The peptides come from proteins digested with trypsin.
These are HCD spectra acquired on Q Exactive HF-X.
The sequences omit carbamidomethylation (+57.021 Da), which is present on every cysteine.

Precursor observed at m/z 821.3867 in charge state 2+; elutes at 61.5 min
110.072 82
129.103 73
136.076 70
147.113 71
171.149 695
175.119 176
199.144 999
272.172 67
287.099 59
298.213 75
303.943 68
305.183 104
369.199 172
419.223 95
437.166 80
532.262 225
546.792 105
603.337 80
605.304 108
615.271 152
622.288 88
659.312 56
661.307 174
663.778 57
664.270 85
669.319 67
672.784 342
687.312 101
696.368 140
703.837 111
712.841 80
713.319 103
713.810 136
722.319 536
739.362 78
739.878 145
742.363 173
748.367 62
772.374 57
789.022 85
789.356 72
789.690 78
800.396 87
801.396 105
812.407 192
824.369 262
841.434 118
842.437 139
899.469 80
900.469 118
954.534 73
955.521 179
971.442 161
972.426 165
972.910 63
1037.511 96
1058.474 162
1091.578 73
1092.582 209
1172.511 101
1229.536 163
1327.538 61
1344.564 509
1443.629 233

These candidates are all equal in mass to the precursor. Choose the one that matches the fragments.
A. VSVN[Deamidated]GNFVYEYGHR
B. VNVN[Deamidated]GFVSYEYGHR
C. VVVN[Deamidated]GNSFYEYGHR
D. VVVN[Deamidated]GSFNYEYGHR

C
Matched ions (b and y): 5 for A, 5 for B, 16 for C and 14 for D.

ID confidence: firm
Annotation:
175.119 y1
369.199 y3
532.262 y4
661.307 y5
824.369 y6
971.442 y7
1058.474 y8
1172.511 y9
1229.536 y10
615.271 y10(2+)
1344.564 y11
672.784 y11(2+)
1443.629 y12
722.319 y12(2+)
199.144 b2
298.213 b3
1327.538 y11-NH3
663.778 y11-H2O(2+)
664.270 y11-NH3(2+)
713.319 y12-H2O(2+)
713.810 y12-NH3(2+)
800.396 b8-H2O
171.149 a2
287.099 int N[Deamidated]GN
110.072 H immonium
136.076 Y immonium